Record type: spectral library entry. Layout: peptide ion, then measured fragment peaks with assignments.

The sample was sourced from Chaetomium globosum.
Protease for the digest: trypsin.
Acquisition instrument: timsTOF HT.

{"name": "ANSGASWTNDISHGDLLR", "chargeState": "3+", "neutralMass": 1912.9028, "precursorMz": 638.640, "mz": [216.098,255.106,273.118,311.131,313.117,384.152,461.219,461.232,499.244,522.929,570.941,571.284,573.339,577.289,598.273,608.948,611.815,620.819,626.966,627.628,632.970,641.257,710.393,713.856,714.361,740.339,740.371,748.366,757.373,757.875,792.896,797.426,798.431,809.367,821.403,855.910,864.918,927.424,927.946,1025.541], "ab": [118,108,177,105,292,113,169,143,102,134,216,163,237,221,105,159,100,417,286,136,326,104,355,265,599,104,106,212,942,978,302,291,292,155,516,118,1000,105,133,130], "ion": ["int. TN","b3-H2O","b3","","b4-NH3","b5-NH3","","","","","","","y5","","","","y11-H2O++","y11++","","","precursor-NH3+++","","y6","y12++","","","","y13-H2O++","y13++","y13++ isotope","y14++","y7","y7 isotope","","y15++","y16-H2O++","y16++","","","y9"]}
Estimated probability: 0.99

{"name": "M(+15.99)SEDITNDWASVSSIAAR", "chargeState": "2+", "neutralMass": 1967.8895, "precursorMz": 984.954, "mz": [247.158,249.090,279.122,317.195,332.107,373.148,455.175,479.140,479.147,517.310,564.231,592.227,604.338,605.350,644.273,675.266,676.806,693.280,722.258,790.441,791.448,807.310,808.379,861.482,862.912,919.883,922.342,933.627,951.141,975.962,976.401,976.452,977.443,986.847,1047.573,1061.893,1163.549,1277.648,1349.610,1377.685], "ab": [108,163,129,348,103,89,91,241,303,143,214,312,1000,85,86,152,82,170,89,233,469,95,82,221,93,106,238,144,116,131,150,228,276,120,136,215,91,91,96,243], "ion": ["","","","y3","int. SED","","","","b4","y5","a5","b5","y6","","","b6-H2O","","b6","","y8","","b7","","y9","","","b8","","","precursor-H2O++","","precursor-NH3++","","","y10","","","","","y13"]}
Estimated probability: 0.99